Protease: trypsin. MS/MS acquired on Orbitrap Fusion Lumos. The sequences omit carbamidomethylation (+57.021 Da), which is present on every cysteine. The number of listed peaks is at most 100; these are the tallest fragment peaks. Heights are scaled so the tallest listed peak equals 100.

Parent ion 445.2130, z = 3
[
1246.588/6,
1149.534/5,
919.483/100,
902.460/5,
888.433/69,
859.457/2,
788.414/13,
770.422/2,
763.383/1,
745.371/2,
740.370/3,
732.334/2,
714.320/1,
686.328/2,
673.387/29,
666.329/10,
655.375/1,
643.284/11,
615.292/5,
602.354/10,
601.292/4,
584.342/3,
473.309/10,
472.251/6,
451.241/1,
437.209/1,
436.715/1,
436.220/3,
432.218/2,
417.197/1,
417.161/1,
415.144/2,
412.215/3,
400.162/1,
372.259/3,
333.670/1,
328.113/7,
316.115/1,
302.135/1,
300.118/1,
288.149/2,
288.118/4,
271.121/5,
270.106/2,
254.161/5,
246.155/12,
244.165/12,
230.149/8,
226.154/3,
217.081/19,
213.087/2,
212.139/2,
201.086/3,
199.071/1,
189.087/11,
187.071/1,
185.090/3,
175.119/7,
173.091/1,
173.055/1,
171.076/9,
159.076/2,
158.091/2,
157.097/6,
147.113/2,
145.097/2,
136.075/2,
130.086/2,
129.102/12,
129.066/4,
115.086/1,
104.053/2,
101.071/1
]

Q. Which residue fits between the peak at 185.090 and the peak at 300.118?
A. Delta = 115.028; match: aspartate (D) (residue mass 115.027).

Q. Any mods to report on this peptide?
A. No, there is none to report.

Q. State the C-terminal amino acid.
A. R, arginine.

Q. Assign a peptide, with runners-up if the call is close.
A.
  SPDDPRPHGAER | firm

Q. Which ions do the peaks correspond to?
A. 157.097 is a2; 158.091 is y1-NH3; 175.119 is y1; 185.090 is b2; 300.118 is b3; 328.113 is internal PDD; 333.670 is y6++; 415.144 is b4; 432.218 is y4; 451.241 is y8-H2O++; 666.329 is y6; 902.460 is y8-NH3; 919.483 is y8; 1149.534 is y10; 1246.588 is y11

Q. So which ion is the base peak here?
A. The m/z 919.483 peak is y8, meaning the last 8 residues (PRPHGAER), charge 1+.